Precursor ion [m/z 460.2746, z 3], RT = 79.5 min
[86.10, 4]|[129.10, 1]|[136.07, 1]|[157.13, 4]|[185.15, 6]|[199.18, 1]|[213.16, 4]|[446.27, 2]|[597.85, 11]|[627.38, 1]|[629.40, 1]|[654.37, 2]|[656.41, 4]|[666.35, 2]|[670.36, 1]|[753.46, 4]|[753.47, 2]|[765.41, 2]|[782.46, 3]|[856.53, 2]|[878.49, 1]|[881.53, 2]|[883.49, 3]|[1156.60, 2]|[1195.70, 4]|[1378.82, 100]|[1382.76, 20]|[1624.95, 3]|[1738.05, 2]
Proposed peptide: ALAEIVKGGFVFK
Confidence: 0.90
PTMs: none
Elemental formula: C67H107N15O16
Calculated mass: 1377.8020 Da
Explained intensity: 65%
Order not shown by the fragments: A1-L2, A3-I5, G8-K13
Annotation:
* 86.10 = imm. L/I
* 157.13 = a2
* 597.85 = y11^2+
* 654.37 = y6
* 782.46 = y7
* 881.53 = y8
* 1378.82 = p

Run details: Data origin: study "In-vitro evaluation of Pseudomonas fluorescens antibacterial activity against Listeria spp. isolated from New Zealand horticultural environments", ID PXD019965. Sampled organism(s): Pseudomonas fluorescens. Conditions of this sample: material: cells; medium: BHI broth; time: 24 h growth; extract: whole-cell lysate, tryptic digest. The protein sample was treated with trypsin for digestion. Acquisition was done on TripleTOF 6600.